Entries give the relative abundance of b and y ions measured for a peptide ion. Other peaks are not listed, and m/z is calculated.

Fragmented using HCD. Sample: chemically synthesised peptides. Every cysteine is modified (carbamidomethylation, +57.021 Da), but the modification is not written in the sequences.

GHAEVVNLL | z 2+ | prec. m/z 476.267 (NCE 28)
{820.431, 226} (b8)
{707.347, 999} (b7)
{593.304, 427} (b6)
{494.236, 539} (b5)
{410.719, 46} (b8++)
{395.167, 136} (b4)
{359.229, 13} (y3)
{354.177, 73} (b7++)
{297.156, 90} (b6++)
{266.125, 52} (b3)
{245.186, 170} (y2)
{195.088, 64} (b2)
{132.102, 235} (y1)

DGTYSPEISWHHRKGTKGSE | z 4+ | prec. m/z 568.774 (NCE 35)
{918.461, 63} (y16++)
{876.416, 51} (b15++)
{874.945, 141} (y15++)
{826.419, 128} (y14++)
{761.897, 168} (y13++)
{706.373, 127} (y7)
{705.355, 249} (y12++)
{661.839, 82} (y11++)
{612.643, 198} (y16+++)
{583.632, 465} (y15+++)
{578.278, 64} (y6)
{568.800, 602} (y10++)
{551.281, 77} (y14+++)
{508.267, 76} (y13+++)
{500.270, 156} (y9++)
{470.573, 37} (y12+++)
{431.741, 27} (y8++)
{274.103, 120} (b3)
{235.092, 52} (y2)
{173.056, 131} (b2)
{148.060, 999} (y1)

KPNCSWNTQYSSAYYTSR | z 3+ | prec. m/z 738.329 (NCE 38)
{1225.548, 55} (y10)
{1116.489, 115} (b9)
{1097.490, 592} (y9)
{988.431, 48} (b8)
{934.427, 999} (y8)
{887.383, 268} (b7)
{847.394, 558} (y7)
{773.340, 277} (b6)
{760.362, 392} (y6)
{689.325, 551} (y5)
{587.261, 214} (b5)
{526.262, 328} (y4)
{494.719, 186} (b8++)
{363.199, 187} (y3)
{340.198, 43} (b3)
{262.151, 119} (y2)
{226.155, 143} (b2)
{175.119, 424} (y1)

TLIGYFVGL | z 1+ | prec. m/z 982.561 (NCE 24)
{794.445, 999} (b7)
{768.429, 400} (y7)
{695.376, 842} (b6)
{655.345, 190} (y6)
{598.324, 110} (y5)
{548.308, 424} (b5)
{435.260, 135} (y4)
{385.245, 97} (b4)
{288.192, 65} (y3)

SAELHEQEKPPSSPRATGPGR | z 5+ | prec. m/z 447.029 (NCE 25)
{654.363, 55} (y13++)
{648.673, 86} (y18+++)
{610.978, 279} (y17+++)
{590.315, 999} (y12++)
{575.280, 61} (b10++)
{565.292, 248} (y16+++)
{541.789, 546} (y11++)
{538.262, 49} (b5)
{522.278, 72} (y15+++)
{493.262, 140} (y10++)
{487.262, 318} (y5)
{449.746, 72} (y9++)
{406.230, 68} (y8++)
{393.879, 776} (y12+++)
{269.635, 37} (b5++)
{232.140, 162} (y2)
{175.119, 83} (y1)
{159.076, 409} (b2)

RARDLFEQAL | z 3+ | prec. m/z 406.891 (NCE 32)
{1016.527, 15} (b8)
{888.469, 48} (b7)
{759.426, 11} (b6)
{612.358, 9} (b5)
{544.286, 99} (b9++)
{508.767, 846} (b8++)
{499.274, 52} (b4)
{444.738, 999} (b7++)
{384.247, 10} (b3)
{380.217, 259} (b6++)
{306.682, 72} (b5++)
{250.140, 283} (b4++)
{228.146, 4} (b2)
{203.139, 75} (y2)
{192.627, 11} (b3++)
{132.102, 339} (y1)

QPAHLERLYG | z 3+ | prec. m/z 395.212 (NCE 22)
{958.510, 25} (y8)
{887.473, 24} (y7)
{750.414, 671} (y6)
{637.330, 851} (y5)
{554.799, 22} (b9++)
{547.299, 143} (b5)
{528.285, 461} (y9++)
{508.288, 411} (y4)
{479.759, 999} (y8++)
{473.267, 8} (b8++)
{444.240, 806} (y7++)
{434.215, 13} (b4)
{375.711, 392} (y6++)
{352.187, 29} (y3)
{239.103, 364} (y2)

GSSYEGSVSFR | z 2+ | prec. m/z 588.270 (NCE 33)
{1031.479, 80} (y9)
{944.447, 178} (y8)
{781.384, 644} (y7)
{652.341, 999} (y6)
{595.320, 157} (y5)
{524.199, 13} (b5)
{508.288, 113} (y4)
{472.727, 15} (y8++)
{409.219, 238} (y3)
{395.156, 15} (b4)
{322.187, 53} (y2)
{232.093, 20} (b3)
{175.119, 161} (y1)
{145.061, 67} (b2)

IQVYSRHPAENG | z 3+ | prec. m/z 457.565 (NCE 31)
{1030.470, 322} (y9)
{884.474, 442} (b7)
{867.407, 235} (y8)
{747.415, 178} (b6)
{648.328, 55} (b11++)
{629.302, 179} (y11++)
{591.314, 378} (b5)
{591.307, 378} (b10++)
{565.273, 320} (y10++)
{526.785, 328} (b9++)
{515.739, 102} (y9++)
{491.267, 99} (b8++)
{487.215, 318} (y5)
{442.741, 361} (b7++)
{390.162, 26} (y4)
{374.211, 30} (b6++)
{341.218, 128} (b3)
{319.125, 45} (y3)
{242.150, 999} (b2)
{190.082, 218} (y2)

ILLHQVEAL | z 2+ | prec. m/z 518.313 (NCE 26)
{922.536, 76} (y8)
{904.525, 825} (b8)
{833.488, 999} (b7)
{809.452, 189} (y7)
{704.445, 402} (b6)
{696.367, 28} (y6)
{605.377, 225} (b5)
{477.318, 94} (b4)
{452.766, 124} (b8++)
{417.248, 248} (b7++)
{352.726, 45} (b6++)
{332.182, 41} (y3)
{303.192, 29} (b5++)
{227.175, 161} (b2)
{203.139, 699} (y2)
{132.102, 737} (y1)

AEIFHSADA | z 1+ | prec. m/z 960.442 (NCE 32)
{871.394, 315} (b8)
{760.362, 186} (y7)
{756.367, 141} (b7)
{685.330, 463} (b6)
{647.278, 317} (y6)
{598.298, 591} (b5)
{500.210, 999} (y5)
{461.239, 121} (b4)
{314.171, 741} (b3)
{201.087, 481} (b2)

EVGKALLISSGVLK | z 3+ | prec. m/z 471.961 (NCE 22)
{824.524, 23} (b8)
{816.519, 28} (y8)
{711.440, 178} (b7)
{703.435, 247} (y7)
{642.916, 17} (y13++)
{598.356, 29} (b6)
{593.382, 216} (y12++)
{590.351, 999} (y6)
{503.319, 223} (y5)
{416.287, 121} (y4)
{412.766, 18} (b8++)
{408.763, 24} (y8++)
{359.265, 14} (y3)
{356.224, 17} (b7++)
{352.221, 127} (y7++)
{295.679, 135} (y6++)
{260.197, 70} (y2)
{252.163, 25} (y5++)
{229.118, 43} (b2)
{147.113, 51} (y1)

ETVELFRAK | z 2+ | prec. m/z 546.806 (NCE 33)
{963.562, 53} (y8)
{946.499, 36} (b8)
{875.462, 44} (b7)
{862.515, 498} (y7)
{763.446, 999} (y6)
{634.404, 686} (y5)
{521.319, 502} (y4)
{482.285, 71} (y8++)
{459.209, 44} (b4)
{431.761, 146} (y7++)
{382.227, 55} (y6++)
{374.251, 116} (y3)
{330.166, 50} (b3)
{317.705, 28} (y5++)
{231.098, 193} (b2)
{218.150, 47} (y2)
{147.113, 87} (y1)

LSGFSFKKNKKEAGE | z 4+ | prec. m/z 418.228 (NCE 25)
{903.489, 6} (y8)
{775.394, 6} (y7)
{735.391, 44} (y13++)
{706.880, 80} (y12++)
{661.352, 5} (y6)
{633.346, 218} (y11++)
{589.830, 45} (y10++)
{569.324, 3} (b10++)
{533.257, 10} (y5)
{519.607, 999} (y14+++)
{516.296, 20} (y9++)
{490.596, 225} (y13+++)
{471.589, 81} (y12+++)
{452.248, 8} (y8++)
{422.566, 12} (y11+++)
{388.201, 8} (y7++)
{276.119, 2} (y3)
{205.082, 13} (y2)
{201.123, 27} (b2)
{148.060, 38} (y1)